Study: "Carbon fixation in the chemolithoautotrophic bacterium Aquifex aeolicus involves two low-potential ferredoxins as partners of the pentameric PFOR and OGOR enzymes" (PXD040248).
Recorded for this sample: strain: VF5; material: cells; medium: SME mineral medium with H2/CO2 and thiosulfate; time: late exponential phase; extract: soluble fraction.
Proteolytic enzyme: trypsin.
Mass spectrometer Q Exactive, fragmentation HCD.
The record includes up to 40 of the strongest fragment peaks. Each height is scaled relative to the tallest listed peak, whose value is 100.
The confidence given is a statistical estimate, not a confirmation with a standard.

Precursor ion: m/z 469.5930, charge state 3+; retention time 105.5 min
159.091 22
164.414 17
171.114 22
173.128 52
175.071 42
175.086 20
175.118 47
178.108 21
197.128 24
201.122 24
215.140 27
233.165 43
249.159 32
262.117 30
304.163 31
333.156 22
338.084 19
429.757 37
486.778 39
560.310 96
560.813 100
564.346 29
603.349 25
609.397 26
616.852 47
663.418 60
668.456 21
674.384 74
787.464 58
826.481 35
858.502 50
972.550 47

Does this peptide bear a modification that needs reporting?
No reportable modification.

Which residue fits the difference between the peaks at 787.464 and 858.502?
Difference 71.038, in line with alanine (A) (residue mass 71.037).

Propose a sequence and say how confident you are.
SSLFNALLKEER
Conf.: almost certain

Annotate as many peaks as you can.
173.13 is int SL-CO; 175.07 is b2; 175.12 is y1; 201.12 is int SL; 262.12 is int FN; 304.16 is y2; 333.16 is int FNA; 429.76 is y7^2; 486.78 is y8^2; 560.31 is y9^2; 560.81 is y9^2 isotope; 616.85 is y10^2; 674.38 is y5; 787.46 is y6; 858.50 is y7; 972.55 is y8